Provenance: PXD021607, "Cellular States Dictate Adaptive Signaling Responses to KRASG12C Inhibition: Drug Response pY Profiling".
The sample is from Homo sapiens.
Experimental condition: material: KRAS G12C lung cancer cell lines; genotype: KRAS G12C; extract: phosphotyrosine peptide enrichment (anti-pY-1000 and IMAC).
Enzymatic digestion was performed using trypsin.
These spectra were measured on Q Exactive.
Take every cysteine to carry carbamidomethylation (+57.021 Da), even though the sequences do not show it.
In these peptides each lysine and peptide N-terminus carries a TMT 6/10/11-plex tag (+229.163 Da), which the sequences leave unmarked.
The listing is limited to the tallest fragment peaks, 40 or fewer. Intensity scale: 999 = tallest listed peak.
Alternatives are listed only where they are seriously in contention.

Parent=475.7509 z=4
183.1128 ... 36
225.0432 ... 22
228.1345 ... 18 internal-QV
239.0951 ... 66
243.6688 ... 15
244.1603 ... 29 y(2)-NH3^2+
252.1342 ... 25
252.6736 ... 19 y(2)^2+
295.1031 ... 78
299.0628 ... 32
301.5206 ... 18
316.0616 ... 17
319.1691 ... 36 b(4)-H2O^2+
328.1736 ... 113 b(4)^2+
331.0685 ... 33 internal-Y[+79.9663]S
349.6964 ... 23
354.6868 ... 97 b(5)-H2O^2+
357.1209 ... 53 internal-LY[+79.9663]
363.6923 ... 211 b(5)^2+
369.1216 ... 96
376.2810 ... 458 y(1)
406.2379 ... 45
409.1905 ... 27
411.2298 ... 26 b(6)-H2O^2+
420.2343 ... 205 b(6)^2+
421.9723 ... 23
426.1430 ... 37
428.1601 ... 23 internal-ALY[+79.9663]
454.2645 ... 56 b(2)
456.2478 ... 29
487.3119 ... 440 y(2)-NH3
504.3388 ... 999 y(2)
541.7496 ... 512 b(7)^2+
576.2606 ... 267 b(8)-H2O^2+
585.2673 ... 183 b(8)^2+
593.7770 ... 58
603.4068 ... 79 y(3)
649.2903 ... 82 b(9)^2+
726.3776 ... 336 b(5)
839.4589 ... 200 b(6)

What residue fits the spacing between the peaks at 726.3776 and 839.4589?
The gap is 113.0813, which matches leucine or isoleucine (L/I), residue mass 113.0841.

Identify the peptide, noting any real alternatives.
SHNSALY[+79.9663]SQVQK (prob. 0.98)

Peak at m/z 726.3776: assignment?
The peak at m/z 726.3776 is b(5): the first 5 residues (SHNSA), charge 1+.